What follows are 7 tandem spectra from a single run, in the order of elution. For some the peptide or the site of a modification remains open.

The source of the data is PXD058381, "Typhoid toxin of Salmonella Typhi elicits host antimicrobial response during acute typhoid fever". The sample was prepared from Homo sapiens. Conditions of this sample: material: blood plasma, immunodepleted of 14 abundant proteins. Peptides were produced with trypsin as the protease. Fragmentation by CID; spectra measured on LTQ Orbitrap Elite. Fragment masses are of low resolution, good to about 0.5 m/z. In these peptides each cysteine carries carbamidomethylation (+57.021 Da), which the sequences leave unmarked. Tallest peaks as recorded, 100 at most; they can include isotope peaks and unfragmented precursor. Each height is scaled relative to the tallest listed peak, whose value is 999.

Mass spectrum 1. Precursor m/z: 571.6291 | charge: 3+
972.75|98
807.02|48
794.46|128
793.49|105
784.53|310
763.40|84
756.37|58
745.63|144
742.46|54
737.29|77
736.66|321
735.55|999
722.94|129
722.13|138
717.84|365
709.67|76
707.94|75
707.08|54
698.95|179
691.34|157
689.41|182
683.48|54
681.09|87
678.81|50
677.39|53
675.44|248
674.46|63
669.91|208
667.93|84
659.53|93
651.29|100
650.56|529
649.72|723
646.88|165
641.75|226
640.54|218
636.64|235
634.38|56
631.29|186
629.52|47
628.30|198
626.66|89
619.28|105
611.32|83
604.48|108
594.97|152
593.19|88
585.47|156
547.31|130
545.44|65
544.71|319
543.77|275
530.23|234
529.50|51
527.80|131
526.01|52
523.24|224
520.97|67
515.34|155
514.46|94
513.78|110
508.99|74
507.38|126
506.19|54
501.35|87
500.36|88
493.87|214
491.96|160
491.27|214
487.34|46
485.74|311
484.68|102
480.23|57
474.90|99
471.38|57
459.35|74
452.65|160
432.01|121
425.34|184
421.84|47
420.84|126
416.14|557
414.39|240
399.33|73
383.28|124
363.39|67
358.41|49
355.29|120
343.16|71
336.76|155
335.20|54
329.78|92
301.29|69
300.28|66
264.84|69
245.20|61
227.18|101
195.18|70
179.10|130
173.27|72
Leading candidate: (fo)-SGKDPDRFRPDGLPK - 75%; S(fo)GKDPDRFRPDGLPK - 10%
Source protein: Serum amyloid A-4 protein (SAA4, P35542)
Protein positions: 114-128
Taxon: Homo sapiens
Precursor neutral mass: 1711.865 Da
Marked peaks for the leading candidate: 414.39 [y4], 529.50 [y5], 649.72 [y11²⁺], 707.08 [y12²⁺], 173.27 [b2], 301.29 [b3], 416.14 [b4], 628.30 [b6], 544.71 [b9²⁺], 593.19 [b10²⁺], 678.81 [b12²⁺], 735.55 [b13²⁺], 227.18 [y2-NH3], 611.32 [b6-NH3]

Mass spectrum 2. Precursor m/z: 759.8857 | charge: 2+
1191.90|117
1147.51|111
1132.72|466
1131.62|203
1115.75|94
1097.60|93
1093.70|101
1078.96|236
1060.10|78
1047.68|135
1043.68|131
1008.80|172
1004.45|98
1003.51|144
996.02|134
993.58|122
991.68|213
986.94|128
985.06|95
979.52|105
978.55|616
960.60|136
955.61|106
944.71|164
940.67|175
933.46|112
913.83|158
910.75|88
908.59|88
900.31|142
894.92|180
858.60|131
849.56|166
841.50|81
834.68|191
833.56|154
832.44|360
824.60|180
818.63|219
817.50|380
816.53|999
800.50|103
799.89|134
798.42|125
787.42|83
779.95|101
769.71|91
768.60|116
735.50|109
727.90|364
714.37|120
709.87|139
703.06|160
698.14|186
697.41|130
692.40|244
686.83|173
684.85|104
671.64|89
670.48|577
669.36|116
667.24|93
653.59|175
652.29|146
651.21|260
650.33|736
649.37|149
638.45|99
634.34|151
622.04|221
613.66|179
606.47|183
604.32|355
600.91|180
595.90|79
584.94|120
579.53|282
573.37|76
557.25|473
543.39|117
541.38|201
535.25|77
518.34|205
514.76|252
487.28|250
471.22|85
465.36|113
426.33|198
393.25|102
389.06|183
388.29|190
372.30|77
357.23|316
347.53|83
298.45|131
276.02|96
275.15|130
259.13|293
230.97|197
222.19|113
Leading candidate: CPVKQDSVESQLK picked at isotope +1 - 40%
Precursor neutral mass: 1517.757 Da (M+1 peak)
Marked peaks: 388.29 [y3], 604.32 [y5], 357.23 [b3], 798.42 [b7-NH3]

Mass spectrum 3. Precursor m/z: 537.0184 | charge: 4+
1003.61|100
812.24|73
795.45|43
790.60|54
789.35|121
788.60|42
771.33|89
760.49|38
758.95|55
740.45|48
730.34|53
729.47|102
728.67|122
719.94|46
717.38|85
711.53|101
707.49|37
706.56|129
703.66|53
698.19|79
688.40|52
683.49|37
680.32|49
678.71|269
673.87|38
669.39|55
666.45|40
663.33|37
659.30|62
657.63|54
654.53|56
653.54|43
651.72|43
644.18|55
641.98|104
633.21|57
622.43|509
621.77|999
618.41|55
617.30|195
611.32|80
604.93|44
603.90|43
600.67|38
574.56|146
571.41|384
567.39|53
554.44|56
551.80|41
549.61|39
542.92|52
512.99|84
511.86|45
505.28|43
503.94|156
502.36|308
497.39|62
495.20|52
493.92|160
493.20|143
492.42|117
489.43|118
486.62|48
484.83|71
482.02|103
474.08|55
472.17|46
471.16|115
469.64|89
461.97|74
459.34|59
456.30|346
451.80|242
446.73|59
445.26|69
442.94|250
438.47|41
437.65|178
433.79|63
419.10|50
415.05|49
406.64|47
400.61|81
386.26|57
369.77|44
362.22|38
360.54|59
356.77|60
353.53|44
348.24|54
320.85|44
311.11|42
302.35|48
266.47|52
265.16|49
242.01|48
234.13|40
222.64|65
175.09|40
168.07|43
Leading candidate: MRPSTDTITVMVENSHGLR picked at isotope +1 - 90%
Calculated mass: 2143.0514 Da
Precursor neutral mass: 2144.044 Da (M+1 peak)
Marked peaks: 175.09 [y1], 683.49 [y6], 456.30 [y8²⁺], 571.41 [y10²⁺], 621.77 [y11²⁺], 678.71 [y12²⁺], 688.40 [b6], 789.35 [b7], 451.80 [b8²⁺], 1003.61 [b9], 502.36 [b9²⁺], 617.30 [b11²⁺], 512.99 [y9-H2O²⁺], 771.33 [b7-H2O], 493.20 [b9-H2O²⁺]

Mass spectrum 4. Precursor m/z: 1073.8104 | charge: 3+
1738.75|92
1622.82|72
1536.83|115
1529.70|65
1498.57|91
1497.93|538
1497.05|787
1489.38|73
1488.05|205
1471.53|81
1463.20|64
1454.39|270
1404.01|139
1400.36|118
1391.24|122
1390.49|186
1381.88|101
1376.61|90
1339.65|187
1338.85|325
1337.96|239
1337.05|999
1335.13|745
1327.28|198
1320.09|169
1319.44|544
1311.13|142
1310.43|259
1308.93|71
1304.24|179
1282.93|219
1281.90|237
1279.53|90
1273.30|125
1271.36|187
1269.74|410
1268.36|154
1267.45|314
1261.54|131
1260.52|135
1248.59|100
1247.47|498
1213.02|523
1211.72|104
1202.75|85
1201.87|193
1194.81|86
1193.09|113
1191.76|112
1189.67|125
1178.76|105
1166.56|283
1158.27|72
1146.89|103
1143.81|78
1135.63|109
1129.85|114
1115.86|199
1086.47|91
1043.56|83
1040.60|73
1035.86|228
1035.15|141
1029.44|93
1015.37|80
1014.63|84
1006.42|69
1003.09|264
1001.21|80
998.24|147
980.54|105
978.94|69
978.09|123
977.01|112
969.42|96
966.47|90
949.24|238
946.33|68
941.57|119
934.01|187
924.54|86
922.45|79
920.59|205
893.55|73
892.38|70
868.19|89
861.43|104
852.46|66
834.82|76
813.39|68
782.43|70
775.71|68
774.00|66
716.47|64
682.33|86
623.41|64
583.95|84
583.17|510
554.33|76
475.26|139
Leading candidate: VQSTELCAGHLAGGTDSCQGD(-h2o)SGGPLVCFEK - 35%; VQSTELCAGHLAGGTD(-h2o)SCQGDSGGPLVCFEK - 20%; VQSTELCAGHLAGGT(-h2o)DSCQGDSGGPLVCFEK - 20%; VQSTELCAGHLAGGTDSCQGDS(-h2o)GGPLVCFEK - 5%
Precursor neutral mass: 3218.409 Da
Marked peaks for the leading candidate: 583.17 [y4], 682.33 [y5], 892.38 [y7], 949.24 [y8], 475.26 [y8²⁺], 1006.42 [y9], 1247.47 [y12], 1622.82 [y15], 977.01 [y19²⁺], 1201.87 [y24²⁺], 1281.90 [y25²⁺], 1497.05 [y29²⁺], 998.24 [y29³⁺], 946.33 [b9], 1267.45 [b12], 1015.37 [b20²⁺], 1213.02 [b25²⁺], 1269.74 [b26²⁺], 1319.44 [b27²⁺], 1260.52 [b26-H2O²⁺], 1248.59 [y12 13C], 1268.36 [b12 13C]

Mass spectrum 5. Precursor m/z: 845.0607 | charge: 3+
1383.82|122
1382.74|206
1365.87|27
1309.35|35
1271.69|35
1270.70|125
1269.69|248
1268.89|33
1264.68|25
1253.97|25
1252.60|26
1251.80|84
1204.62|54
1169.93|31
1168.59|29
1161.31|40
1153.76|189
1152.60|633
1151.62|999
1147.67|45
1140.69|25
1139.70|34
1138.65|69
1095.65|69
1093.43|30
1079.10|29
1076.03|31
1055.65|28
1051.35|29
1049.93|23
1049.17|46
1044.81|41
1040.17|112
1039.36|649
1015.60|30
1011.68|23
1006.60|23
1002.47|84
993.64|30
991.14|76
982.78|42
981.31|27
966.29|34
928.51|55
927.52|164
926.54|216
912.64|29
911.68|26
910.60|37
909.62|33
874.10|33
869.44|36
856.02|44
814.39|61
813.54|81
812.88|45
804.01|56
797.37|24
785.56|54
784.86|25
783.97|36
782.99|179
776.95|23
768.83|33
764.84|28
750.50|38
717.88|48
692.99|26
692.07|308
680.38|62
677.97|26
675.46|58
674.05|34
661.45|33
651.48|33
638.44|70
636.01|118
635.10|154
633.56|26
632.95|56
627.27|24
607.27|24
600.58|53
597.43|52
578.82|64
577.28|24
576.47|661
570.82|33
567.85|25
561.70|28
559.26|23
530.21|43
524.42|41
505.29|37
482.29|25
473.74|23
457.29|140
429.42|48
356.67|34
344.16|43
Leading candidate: TLEIPGNSDPNMIPD(-h2o)GDFNSYVR - 20%; TLEIPGNSDPNMIPDGD(-h2o)FNSYVR - 20%
Precursor neutral mass: 2532.160 Da
Marked peaks for the leading candidate: 524.42 [y4], 638.44 [y5], 785.56 [y6], 1151.62 [y10], 576.47 [y10²⁺], 1264.68 [y11], 632.95 [y11²⁺], 804.01 [y14²⁺], 1039.36 [y19²⁺], 1095.65 [y20²⁺], 457.29 [b4], 1138.65 [b11], 1269.69 [b12], 1382.74 [b13], 692.07 [b13²⁺], 1006.60 [b10-H2O], 1139.70 [b11 13C], 1152.60 [y10 13C], 1270.70 [b12 13C], 1383.82 [b13 13C]

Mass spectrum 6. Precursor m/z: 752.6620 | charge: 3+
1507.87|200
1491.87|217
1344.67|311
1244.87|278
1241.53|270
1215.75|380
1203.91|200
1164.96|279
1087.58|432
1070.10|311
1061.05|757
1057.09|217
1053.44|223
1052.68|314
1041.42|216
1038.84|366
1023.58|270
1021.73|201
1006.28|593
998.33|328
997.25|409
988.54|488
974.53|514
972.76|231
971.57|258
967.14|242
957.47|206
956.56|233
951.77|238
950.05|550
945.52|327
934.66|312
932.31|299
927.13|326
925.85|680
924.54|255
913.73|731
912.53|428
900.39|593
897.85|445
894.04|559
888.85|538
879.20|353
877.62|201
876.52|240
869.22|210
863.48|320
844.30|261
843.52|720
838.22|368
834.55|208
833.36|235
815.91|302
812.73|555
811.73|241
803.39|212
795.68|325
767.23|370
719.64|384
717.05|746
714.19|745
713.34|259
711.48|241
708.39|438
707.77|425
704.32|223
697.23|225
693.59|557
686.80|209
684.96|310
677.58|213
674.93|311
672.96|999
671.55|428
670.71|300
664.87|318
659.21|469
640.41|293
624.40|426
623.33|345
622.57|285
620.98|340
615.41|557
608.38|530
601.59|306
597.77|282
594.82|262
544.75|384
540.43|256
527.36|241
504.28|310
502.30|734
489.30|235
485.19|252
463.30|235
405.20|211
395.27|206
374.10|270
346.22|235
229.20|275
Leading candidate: none found
Precursor neutral mass: 2254.964 Da

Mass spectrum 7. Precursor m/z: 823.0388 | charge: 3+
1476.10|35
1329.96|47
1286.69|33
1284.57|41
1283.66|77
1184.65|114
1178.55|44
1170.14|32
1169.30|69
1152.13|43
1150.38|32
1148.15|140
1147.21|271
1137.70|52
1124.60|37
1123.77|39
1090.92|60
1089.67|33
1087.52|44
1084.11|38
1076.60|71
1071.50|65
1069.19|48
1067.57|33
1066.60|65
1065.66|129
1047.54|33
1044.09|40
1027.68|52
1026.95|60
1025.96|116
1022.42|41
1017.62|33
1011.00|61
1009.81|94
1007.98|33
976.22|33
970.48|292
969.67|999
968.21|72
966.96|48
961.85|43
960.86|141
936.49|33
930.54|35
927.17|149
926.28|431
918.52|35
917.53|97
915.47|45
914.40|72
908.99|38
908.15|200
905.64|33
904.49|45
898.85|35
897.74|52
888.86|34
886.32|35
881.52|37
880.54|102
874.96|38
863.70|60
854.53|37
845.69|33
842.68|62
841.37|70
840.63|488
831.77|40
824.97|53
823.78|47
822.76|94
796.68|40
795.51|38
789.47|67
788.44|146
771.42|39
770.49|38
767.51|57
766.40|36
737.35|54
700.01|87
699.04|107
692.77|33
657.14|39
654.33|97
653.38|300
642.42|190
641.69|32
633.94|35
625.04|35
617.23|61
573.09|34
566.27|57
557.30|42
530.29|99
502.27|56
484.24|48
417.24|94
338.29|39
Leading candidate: DGFD(-h2o)ISGNPWICDQNLSDLYR - 60%; D(-h2o)GFDISGNPWICDQNLSDLYR - 25%
Source protein: Leucine-rich alpha-2-glycoprotein (LRG1, P02750)
Protein positions: 292-312
Taxon: Homo sapiens
Precursor neutral mass: 2466.095 Da
Marked peaks for the leading candidate: 338.29 [y2], 653.38 [y5], 766.40 [y6], 880.54 [y7], 1123.77 [y9], 1283.66 [y10], 642.42 [y10²⁺], 699.04 [y11²⁺], 840.63 [y13²⁺], 926.28 [y15²⁺], 969.67 [y16²⁺], 1025.96 [y17²⁺], 417.24 [b4], 530.29 [b5], 788.44 [b8], 1071.50 [b10], 1184.65 [b11], 908.15 [b16²⁺], 1147.21 [b20²⁺], 771.42 [b8-NH3], 1065.66 [b19²⁺ or y18-H2O²⁺], 654.33 [y5 13C], 789.47 [b8 13C], 881.52 [y7 13C], 1284.57 [y10 13C]